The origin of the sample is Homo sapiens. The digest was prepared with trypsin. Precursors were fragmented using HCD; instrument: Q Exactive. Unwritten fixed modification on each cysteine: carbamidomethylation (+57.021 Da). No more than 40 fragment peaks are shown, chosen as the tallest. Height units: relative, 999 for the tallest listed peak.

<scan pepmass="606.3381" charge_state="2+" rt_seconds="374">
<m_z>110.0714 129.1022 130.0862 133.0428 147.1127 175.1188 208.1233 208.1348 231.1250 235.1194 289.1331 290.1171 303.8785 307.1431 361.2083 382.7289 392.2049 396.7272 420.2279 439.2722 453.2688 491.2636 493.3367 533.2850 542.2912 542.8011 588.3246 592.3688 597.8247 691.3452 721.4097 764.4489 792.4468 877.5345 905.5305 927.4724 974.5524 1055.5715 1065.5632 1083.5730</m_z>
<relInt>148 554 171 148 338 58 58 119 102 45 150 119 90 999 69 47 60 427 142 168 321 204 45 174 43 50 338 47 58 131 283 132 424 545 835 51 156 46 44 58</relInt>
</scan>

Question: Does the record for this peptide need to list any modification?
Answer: Nope.

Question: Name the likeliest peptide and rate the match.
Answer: RKHVAEAICK
Probability correct: 0.99

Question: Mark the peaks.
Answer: 110.0714 -> immonium H | 129.1022 -> y_1-H2O | 130.0862 -> y_1-NH3 | 133.0428 -> immonium C(cam) | 147.1127 -> y_1 | 289.1331 -> y_2-H2O | 290.1171 -> y_2-NH3 | 307.1431 -> y_2 | 361.2083 -> b_6++ | 396.7272 -> b_7++ | 420.2279 -> y_3 | 453.2688 -> b_8++ | 491.2636 -> y_4 | 533.2850 -> b_9++ | 592.3688 -> b_5 | 597.8247 -> precursor-NH3++ | 691.3452 -> y_6 | 721.4097 -> b_6 | 764.4489 -> a_7 | 792.4468 -> b_7 | 877.5345 -> a_8 | 905.5305 -> b_8 | 927.4724 -> y_8 | 1055.5715 -> y_9 | 1065.5632 -> b_9

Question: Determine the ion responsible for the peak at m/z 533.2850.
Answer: The identity of the m/z 533.2850 peak is b_9++: the first 9 residues (RKHVAEAIC), charge 2+.

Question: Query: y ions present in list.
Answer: y1, y2, y3, y4, y6, y8 and y9.